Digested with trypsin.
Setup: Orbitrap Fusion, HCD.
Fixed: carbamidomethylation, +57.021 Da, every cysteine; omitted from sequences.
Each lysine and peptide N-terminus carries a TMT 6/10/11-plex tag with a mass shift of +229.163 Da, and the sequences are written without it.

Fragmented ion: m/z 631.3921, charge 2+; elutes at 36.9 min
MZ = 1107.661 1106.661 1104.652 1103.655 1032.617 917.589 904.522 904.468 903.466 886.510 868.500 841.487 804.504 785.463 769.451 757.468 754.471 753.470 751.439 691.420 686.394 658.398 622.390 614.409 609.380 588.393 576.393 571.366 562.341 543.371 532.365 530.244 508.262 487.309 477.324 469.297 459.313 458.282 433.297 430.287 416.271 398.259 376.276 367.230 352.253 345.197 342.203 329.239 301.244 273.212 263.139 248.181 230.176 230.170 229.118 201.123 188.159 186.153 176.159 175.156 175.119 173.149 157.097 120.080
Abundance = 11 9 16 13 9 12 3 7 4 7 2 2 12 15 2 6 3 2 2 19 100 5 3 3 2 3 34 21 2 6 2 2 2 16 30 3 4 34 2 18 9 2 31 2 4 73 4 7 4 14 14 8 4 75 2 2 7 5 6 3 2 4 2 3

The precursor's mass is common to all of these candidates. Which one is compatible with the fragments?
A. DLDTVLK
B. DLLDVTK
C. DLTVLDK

DLLDVTK, candidate B.

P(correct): 0.99
Fragment ions:
  201.123 int(VT)
  229.118 int(LD)
  230.170 intact tag
  342.203 int(LLD)
  345.197 b1
  376.276 y1
  430.287 a2
  458.282 b2
  459.313 y2-H2O
  477.324 y2
  543.371 a3
  571.366 b3
  576.393 y3
  622.390 precursor-H2O²⁺
  658.398 a4
  686.394 b4
  691.420 y4
  757.468 a5
  785.463 b5
  804.504 y5
  868.500 b6-H2O
  886.510 b6
  917.589 y6